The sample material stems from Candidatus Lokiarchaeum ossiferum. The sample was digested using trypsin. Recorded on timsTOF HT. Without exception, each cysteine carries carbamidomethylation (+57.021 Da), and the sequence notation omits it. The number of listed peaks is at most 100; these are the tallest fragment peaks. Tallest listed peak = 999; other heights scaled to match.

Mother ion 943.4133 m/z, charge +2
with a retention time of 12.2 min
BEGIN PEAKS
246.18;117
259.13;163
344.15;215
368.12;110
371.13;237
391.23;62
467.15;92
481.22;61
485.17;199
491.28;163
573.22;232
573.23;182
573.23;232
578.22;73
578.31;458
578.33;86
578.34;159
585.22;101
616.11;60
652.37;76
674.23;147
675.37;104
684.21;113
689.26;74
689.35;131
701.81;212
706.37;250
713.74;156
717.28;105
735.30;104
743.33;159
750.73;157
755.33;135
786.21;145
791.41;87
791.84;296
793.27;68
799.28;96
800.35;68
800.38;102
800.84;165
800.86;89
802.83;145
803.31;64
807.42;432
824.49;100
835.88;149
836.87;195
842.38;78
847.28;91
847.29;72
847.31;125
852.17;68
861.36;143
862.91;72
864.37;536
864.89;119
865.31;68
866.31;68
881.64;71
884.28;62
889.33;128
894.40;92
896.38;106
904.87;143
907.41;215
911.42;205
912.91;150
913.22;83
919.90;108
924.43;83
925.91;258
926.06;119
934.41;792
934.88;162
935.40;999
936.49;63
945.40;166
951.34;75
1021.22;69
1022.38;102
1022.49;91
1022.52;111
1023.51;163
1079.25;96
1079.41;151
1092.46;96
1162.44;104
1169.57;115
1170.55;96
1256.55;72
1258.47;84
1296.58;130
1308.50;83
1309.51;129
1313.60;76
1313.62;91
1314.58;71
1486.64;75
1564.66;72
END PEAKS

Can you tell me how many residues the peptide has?
The peptide is 20 residues long.

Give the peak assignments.
246.18 (y2 +VK) | 491.28 (y5 +GST) | 578.31 (y6 +S) | 706.37 (y7 +Q) | 807.42 (y8 +T) | 1022.52 (y10 +SQ) | 1169.57 (y11 +M[Oxidation]) | 1313.60 (y13 +GS) | 743.33 (y15^2 +GD) | 800.35 (y16^2 +N) | 835.88 (y17^2 +A) | 864.37 (y18^2 +G) | 573.23 (b7) | 717.28 (b9 +GS) | 951.34 (b11 +M[Oxidation]S) | 1079.41 (b12 +Q) | 1308.50 (b14 +TQ) | 689.35 (y7-NH3) | 1296.58 (y13-NH3) | 791.84 (y16-NH3^2) | 847.29 (b10-NH3) | 1162.44 (b13-H2O) | 934.41 (precursor-H2O^2) | 934.88 (precursor-NH3^2) | 1309.51 (b14 13C)

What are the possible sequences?
1. ASGANGDGSM[Oxidation]SQTQSGSTVK [very strong]